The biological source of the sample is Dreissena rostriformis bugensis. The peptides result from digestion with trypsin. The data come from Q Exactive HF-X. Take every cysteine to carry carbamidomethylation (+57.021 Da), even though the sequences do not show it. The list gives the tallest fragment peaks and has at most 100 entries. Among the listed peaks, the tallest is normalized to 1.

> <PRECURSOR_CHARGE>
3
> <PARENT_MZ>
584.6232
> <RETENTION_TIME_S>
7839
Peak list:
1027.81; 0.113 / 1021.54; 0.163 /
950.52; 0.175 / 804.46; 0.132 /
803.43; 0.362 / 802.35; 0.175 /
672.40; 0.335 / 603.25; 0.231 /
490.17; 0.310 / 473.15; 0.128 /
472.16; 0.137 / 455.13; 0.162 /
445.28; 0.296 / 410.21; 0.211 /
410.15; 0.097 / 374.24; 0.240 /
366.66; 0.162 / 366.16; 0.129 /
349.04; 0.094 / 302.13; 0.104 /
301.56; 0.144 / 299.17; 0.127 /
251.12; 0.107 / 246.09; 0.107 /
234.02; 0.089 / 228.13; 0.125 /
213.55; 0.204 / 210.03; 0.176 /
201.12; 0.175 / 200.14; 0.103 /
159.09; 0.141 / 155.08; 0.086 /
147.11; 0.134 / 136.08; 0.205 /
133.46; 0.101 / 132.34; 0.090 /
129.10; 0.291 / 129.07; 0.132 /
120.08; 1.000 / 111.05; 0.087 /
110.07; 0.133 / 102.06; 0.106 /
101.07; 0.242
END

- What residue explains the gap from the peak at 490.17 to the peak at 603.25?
  Here the gap is 113.08, a match for leucine or isoleucine (L/I) with its residue mass of 113.08.

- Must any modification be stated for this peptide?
  No modifications to list.

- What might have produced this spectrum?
  - QCGSGLQAFMNIAGGIK: high

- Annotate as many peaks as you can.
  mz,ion
101.07,a1
120.08,immonium F
129.07,int(AG)
129.10,y1-18
147.11,y1
200.14,int(NI-28)
228.13,int(NI)
246.09,int(MN)
374.24,y4
445.28,y5
472.16,b5-18
473.15,b5-17
490.17,b5
603.25,b6
672.40,y7
802.35,b8
803.43,y8
950.52,y9
1021.54,y10

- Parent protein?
  Uncharacterized protein (DPMN_062442, A0A9D4C8T1, Dreissena polymorpha), residues 122 to 138.

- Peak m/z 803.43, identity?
  That's y8 at m/z 803.43, in other words the last 8 residues (MNIAGGIK), charge 1+.

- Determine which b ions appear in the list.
  b5, b6 and b8.